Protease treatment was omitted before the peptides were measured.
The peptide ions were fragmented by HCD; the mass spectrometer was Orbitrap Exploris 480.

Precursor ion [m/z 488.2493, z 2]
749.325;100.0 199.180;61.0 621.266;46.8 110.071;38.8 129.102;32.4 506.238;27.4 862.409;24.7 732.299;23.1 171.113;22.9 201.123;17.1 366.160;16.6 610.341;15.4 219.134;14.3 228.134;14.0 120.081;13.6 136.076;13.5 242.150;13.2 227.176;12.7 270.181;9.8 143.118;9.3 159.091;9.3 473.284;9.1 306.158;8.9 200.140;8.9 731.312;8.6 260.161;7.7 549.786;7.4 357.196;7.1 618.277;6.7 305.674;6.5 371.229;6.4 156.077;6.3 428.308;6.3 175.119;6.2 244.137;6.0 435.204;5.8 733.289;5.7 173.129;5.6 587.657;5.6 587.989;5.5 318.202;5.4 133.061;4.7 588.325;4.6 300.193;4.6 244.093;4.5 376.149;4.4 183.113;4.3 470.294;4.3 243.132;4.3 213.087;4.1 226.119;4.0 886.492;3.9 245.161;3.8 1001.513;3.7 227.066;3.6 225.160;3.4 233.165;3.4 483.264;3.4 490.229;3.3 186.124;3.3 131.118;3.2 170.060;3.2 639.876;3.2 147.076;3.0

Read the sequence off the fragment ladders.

Precursor at m/z 488.2493 and 2+, hence neutral mass 974.484 Da.

y series from the C-terminal end, starting value H2O + H+ (19.018):
y2 306.158: +287.140 = a mass that would fit M + R, or T + W
y3 435.204: +129.046 = E
y4 506.238: +71.034 = A
y5 621.266: +115.028 = D
y6 749.325: +128.059 = Q
y7 862.409: +113.084 = L/I
Difference between MH+ and the last y ion: 113.08 = L/I

So far the sequence reads LLQDAE<287.140>, with masses in place of the unread parts. Leu and Ile weigh the same, so both are written L.

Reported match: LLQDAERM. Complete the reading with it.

287.140 = RM (calculated 287.142)
Whole peptide: calculated 974.486 Da, measured 974.484.

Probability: 99%
Fragment matches:
a_2: 199.18
b_2: 227.18
int(LQ): 242.15
int(QD): 244.09
y_2: 306.16
y_6-H2O^2+: 366.16
y_3: 435.20
y_4: 506.24
y_5: 621.27
y_6-H2O: 731.31
y_6-NH3: 732.30
y_6: 749.33
y_7: 862.41